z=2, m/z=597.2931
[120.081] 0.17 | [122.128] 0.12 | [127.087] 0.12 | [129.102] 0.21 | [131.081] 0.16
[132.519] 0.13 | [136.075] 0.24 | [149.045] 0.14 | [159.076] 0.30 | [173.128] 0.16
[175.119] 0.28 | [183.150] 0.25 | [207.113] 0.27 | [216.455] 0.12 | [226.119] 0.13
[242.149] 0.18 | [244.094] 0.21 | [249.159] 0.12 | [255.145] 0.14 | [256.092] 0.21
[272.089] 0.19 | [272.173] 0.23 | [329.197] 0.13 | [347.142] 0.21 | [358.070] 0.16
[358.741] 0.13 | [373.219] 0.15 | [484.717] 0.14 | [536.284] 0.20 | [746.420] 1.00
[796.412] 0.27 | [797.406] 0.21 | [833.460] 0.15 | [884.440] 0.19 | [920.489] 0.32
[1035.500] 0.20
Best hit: ASDSSPLYTPR (very high, 99%)
Modified residues: none
Formula: C51H80N14O19
Theoretical neutral mass: 1192.5724 Da
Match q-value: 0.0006
Measured neutral mass: 1192.572 Da
Residues the ladder does not order: A1-S2, P6-L7
Fragment matches:
131.08,a2
136.08,immonium Y
159.08,b2
175.12,y1
255.15,y2-NH3
256.09,b3-H2O
272.17,y2
373.22,y3
536.28,y4
746.42,y6
833.46,y7
920.49,y8

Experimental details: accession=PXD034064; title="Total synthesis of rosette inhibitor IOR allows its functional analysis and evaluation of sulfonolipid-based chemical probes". Proteins were cut into peptides with trypsin.